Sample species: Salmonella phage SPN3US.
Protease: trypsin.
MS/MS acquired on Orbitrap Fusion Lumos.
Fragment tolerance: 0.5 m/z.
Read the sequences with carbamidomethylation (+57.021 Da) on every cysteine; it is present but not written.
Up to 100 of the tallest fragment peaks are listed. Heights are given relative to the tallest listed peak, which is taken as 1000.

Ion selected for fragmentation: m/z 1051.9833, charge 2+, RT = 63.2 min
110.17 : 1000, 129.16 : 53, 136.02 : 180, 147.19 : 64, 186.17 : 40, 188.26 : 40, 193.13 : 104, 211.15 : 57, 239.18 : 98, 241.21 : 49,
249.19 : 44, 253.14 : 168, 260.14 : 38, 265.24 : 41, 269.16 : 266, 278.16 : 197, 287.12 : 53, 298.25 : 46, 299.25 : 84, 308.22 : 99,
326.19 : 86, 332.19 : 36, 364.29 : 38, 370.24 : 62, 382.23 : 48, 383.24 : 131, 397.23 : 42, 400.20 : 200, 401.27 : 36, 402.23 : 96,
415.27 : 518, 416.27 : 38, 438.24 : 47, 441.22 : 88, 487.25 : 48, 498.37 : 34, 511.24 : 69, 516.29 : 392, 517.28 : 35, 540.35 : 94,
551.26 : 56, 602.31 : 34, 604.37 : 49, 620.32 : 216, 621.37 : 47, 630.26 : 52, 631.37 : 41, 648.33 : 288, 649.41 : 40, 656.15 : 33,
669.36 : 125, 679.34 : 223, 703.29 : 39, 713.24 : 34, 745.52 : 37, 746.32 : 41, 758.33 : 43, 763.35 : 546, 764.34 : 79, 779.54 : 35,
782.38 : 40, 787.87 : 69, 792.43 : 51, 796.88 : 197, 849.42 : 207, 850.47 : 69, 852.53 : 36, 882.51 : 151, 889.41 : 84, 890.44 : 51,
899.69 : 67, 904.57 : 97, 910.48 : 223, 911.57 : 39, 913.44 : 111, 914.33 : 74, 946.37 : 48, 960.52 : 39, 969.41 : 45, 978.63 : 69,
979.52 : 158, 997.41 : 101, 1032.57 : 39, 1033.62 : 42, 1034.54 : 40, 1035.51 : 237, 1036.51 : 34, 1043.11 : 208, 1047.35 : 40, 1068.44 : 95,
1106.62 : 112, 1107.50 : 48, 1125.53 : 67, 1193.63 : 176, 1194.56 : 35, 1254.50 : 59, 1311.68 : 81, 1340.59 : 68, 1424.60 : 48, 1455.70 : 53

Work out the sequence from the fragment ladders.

The precursor's neutral mass is 2101.952 Da, given m/z 1051.9833 and charge 2+.

y ions in order from the C-terminus, measured from water plus a proton (19.018):
y1 147.19: +128.17 = K/Q
y2 278.16: +130.97 = M
y3 415.27: +137.11 = H
y4 516.29: +101.02 = T
y5 679.34: +163.05 = Y
y6 792.43: +113.09 = L/I
y7 849.42: +56.99 = G
y8 978.63: +129.21 = E
y9 1035.51: +56.88 = G
y10 1106.62: +71.11 = A
y11 1193.63: +87.01 = S
y12 1340.59: +146.96 = F
y13 1455.70: +115.11 = D
Going from the last y ion to the whole peptide (MH+): 647.26 = a stretch of undetermined residues

b series, N-terminal end first, starting from the mass of a proton (1.007):
b? 326.19: +325.18 = a stretch of undetermined residues
b? 383.24: +57.05 = G
b? 511.24: +128.00 = K/Q
b? 648.33: +137.09 = H
b? 763.35: +115.02 = D
b? 910.48: +147.13 = F
b? 997.41: +86.93 = S
b? 1068.44: +71.03 = A
b? 1125.53: +57.09 = G
b? 1254.50: +128.97 = E
b? 1311.68: +57.18 = G
b? 1424.60: +112.92 = L/I

These steps get as far as [325.18]G(K/Q)HDFSAGEGLYTHM(K/Q), leaving the gaps open. Any L could be I.

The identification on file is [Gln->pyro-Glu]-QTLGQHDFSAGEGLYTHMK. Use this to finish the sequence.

- [Gln->pyro-Glu]-QTL: calculated 325.164, observed 325.18
Peptide mass: 2101.953 Da (calculated).

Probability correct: 99%
Peak assignments: 110.17: immonium H, 129.16: y1-H2O, 136.02: immonium Y, 147.19: y1, 260.14: y2-H2O, 278.16: y2, 298.25: a3, 308.22: b3-H2O, 326.19: b3, 383.24: b4, 397.23: y3-H2O, 415.27: y3, 416.27: y3 isotope, 511.24: b5, 516.29: y4, 517.28: y4 isotope, 620.32: a6, 630.26: b6-H2O, 648.33: b6, 649.41: b6 isotope, 679.34: y5, 746.32: b7-NH3, 763.35: b7, 764.34: b7 isotope, 792.43: y6, 796.88: y14++, 849.42: y7, 850.47: y7 isotope, 882.51: a8, 889.41: y16++, 910.48: b8, 911.57: b8 isotope, 913.44: b17++, 960.52: y8-H2O, 978.63: y8, 979.52: b9-H2O, 997.41: b9, 1035.51: y9, 1036.51: y9 isotope, 1043.11: precursor-H2O++, 1068.44: b10, 1106.62: y10, 1125.53: b11, 1193.63: y11, 1194.56: y11 isotope, 1254.50: b12, 1311.68: b13, 1340.59: y12, 1424.60: b14, 1455.70: y13